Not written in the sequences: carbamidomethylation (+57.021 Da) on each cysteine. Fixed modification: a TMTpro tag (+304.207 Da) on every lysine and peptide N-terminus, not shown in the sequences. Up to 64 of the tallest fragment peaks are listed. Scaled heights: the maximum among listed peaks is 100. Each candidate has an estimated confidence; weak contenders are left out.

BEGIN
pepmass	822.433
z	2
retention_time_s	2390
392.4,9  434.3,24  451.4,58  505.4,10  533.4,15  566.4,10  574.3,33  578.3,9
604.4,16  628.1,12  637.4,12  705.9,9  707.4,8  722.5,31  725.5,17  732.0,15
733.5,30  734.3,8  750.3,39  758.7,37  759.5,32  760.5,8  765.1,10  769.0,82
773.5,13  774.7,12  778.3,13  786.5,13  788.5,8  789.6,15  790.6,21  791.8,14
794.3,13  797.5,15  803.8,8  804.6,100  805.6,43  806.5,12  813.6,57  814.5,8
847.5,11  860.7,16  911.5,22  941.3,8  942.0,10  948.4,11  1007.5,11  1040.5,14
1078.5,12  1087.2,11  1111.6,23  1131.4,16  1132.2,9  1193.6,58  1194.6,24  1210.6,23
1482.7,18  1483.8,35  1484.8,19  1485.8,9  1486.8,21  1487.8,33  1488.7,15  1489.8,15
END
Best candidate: EVAENCADK
Conf.: very strong
Mods: only the fixed ones
Cleavages seen: 8 of 8
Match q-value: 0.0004
Neutral mass: 1642.851 Da
Explained peaks: 1193.6 b8, 451.4 y1, 813.6 precursor-H2O++, 733.5 b4, 434.3 b1, 1194.6 b8 isotope, 1210.6 y8, 1111.6 y7, 911.5 y5, 604.4 b3, 797.5 y4, 533.4 b2, 1040.5 y6, 1078.5 b7, 637.4 y3, 1007.5 b6, 847.5 b5, 505.4 a2, 566.4 y2, 734.3 b4 isotope

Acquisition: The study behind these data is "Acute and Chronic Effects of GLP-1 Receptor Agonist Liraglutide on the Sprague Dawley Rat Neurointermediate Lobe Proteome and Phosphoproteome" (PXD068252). Sampled organism(s): Rattus norvegicus. Trypsin digestion, TMTpro 16-plex labelling, high pH reversed-phase fractionation (20 fractions), optional TiO2/FeNTA phosphopeptide enrichment, nano-LC-MS/MS on Orbitrap Fusion Lumos. enzyme=trypsin. Run on Orbitrap Fusion Lumos, fragmented with CID. Expect fragment mass errors of up to 0.5 m/z.